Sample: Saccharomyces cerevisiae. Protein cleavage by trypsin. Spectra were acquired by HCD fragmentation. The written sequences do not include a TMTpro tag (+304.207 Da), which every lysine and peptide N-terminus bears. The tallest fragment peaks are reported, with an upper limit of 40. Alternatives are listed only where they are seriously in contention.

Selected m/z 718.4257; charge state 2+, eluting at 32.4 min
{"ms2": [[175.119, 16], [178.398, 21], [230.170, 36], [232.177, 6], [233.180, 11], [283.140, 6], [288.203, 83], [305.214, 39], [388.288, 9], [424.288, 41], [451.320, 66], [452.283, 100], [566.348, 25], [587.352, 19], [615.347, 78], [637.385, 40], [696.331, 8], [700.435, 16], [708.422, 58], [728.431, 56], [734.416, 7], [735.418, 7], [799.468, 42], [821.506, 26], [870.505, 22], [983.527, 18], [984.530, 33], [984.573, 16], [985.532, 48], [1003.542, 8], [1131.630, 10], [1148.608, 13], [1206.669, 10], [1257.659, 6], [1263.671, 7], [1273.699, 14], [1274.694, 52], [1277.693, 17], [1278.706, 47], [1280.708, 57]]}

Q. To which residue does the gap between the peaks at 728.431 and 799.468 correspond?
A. Spacing 71.037 -> alanine (A), residue mass 71.037.

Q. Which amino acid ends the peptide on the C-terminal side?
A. Lysine, symbol K.

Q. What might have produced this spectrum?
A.
1) FYIAADK (0.99)

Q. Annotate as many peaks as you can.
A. 305.214 intact tag, 424.288 a1, 451.320 y1, 452.283 b1, 566.348 y2, 587.352 a2, 615.347 b2, 637.385 y3, 700.435 a3, 708.422 y4, 728.431 b3, 799.468 b4, 821.506 y5, 870.505 b5, 984.573 y6, 985.532 b6

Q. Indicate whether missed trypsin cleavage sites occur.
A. No, none.

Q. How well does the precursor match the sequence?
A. Using the theoretical m/z of 718.4257, one obtains an error of 0.0 ppm.